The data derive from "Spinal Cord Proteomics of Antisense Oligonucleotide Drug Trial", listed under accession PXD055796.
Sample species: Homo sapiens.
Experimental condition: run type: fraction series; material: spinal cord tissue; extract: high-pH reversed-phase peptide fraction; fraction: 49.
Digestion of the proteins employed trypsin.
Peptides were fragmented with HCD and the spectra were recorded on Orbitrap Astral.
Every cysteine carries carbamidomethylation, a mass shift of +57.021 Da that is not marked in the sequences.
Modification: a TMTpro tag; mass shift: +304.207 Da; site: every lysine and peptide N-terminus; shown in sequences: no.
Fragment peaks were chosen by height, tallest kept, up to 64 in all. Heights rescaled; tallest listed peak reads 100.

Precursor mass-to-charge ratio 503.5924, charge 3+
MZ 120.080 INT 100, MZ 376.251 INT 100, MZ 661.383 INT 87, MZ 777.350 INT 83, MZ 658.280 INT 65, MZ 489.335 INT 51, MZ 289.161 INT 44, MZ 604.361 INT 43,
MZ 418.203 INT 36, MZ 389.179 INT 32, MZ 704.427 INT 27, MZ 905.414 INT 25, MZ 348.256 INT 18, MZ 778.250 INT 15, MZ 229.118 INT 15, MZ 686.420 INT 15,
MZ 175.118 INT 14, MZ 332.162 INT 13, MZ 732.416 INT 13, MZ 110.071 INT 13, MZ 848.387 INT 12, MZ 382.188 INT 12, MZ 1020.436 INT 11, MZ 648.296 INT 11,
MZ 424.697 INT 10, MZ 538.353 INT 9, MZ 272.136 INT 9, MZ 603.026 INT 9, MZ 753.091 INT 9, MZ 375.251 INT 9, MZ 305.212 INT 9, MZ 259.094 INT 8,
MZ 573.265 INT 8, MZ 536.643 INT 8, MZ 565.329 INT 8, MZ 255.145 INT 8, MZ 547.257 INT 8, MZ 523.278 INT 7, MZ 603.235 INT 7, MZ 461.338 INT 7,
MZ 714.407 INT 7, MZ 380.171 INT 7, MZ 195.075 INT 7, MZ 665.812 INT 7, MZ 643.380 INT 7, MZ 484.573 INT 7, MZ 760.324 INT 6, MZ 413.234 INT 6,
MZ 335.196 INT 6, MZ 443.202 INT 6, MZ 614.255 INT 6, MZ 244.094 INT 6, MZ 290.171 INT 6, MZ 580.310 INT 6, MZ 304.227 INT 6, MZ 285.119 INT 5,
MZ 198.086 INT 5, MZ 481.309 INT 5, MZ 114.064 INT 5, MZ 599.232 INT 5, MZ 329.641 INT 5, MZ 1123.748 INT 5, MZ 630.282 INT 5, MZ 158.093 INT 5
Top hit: ALDGAFT(-h2o)EENR (prob. 60%) / ALDGAFTE(-h2o)ENR (prob. 20%) / anything else (prob. 20%)
Positional isomers that this scan does not fully resolve.
Species: Homo sapiens
Neutral mass: 1507.755 Da
Marked peaks for the first candidate: {"imm. F": 120.080, "y1-NH3": 158.093, "y1": 175.118, "int(LD)": 229.118, "int(EN)": 244.094, "int(EE)": 259.094, "y2-NH3": 272.136, "y2": 289.161, "intact tag": 305.212, "a1": 348.256, "b1": 376.251, "y6-H2O++": 380.171, "y6++": 389.179, "y3": 418.203, "y7++": 424.697, "a2": 461.338, "b2": 489.335, "b3": 604.361, "y5": 630.282, "b4": 661.383, "a5": 704.427, "b5-H2O": 714.407, "b5": 732.416, "y6-NH3": 760.324, "y6": 777.350, "y7": 848.387, "y8": 905.414, "y9": 1020.436}